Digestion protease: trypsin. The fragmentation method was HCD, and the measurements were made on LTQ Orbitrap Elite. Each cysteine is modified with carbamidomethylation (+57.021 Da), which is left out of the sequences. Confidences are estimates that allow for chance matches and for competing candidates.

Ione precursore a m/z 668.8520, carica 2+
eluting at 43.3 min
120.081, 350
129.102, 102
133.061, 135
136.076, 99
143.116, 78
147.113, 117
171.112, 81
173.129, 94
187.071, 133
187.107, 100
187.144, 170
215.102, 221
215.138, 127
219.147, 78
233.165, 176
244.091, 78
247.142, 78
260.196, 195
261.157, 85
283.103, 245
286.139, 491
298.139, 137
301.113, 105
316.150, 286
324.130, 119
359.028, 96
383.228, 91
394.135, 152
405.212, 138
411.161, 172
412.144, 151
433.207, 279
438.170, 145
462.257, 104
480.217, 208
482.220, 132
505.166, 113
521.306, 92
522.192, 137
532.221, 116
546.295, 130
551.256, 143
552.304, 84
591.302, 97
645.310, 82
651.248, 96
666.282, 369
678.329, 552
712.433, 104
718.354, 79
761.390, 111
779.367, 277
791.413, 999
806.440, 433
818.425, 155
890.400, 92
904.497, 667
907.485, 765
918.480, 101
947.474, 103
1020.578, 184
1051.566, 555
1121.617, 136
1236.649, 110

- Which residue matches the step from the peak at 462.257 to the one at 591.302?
  They sit 129.045 apart, and that matches glutamate (E) (residue mass 129.043).

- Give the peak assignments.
  imm. F: 120.081
y1-H2O: 129.102
y1: 147.113
b2: 187.071
y2: 260.196
b3: 286.139
int(SDI-H2O): 298.139
int(SDI): 316.150
a4: 405.212
b4: 433.207
y4: 462.257
b5: 546.295
y5: 591.302
y6: 678.329
y7: 791.413
y8: 904.497
y9: 1051.566

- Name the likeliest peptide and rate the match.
  ADVFIISESDIK
Probability: 99%

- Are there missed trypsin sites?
  No.

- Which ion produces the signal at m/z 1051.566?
  The ion at m/z 1051.566 is y9, corresponding to the last 9 residues (FIISESDIK), charge 1+.